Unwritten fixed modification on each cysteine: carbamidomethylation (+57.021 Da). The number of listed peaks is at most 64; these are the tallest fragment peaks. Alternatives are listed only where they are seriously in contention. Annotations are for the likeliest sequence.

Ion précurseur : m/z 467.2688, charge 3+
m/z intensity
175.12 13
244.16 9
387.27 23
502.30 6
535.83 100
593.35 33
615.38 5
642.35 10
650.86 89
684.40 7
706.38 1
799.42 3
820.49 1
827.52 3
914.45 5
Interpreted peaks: 175.12 (y1), 387.27 (y3), 502.30 (y4), 615.38 (y5), 827.52 (y7), 535.83 (y9(2+)), 593.35 (y10(2+)), 650.86 (y11(2+)), 642.35 (y11-17(2+))
Ranking:
1. VDDSRLVIDLVR (firm, 99%)
Modified residues: none; Elemental formula: C60H106N18O20; Monoisotopic mass: 1398.7831 Da; Matched intensity: 91%; Bonds covered: 8 of 11

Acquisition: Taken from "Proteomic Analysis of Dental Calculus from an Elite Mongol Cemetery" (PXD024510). Conditions of this sample: organism: Homo sapiens; material: dental calculus (archaeological); extract: SP3 protein extraction, trypsin digest. Proteolytic enzyme: trypsin. Which instrument? Q Exactive.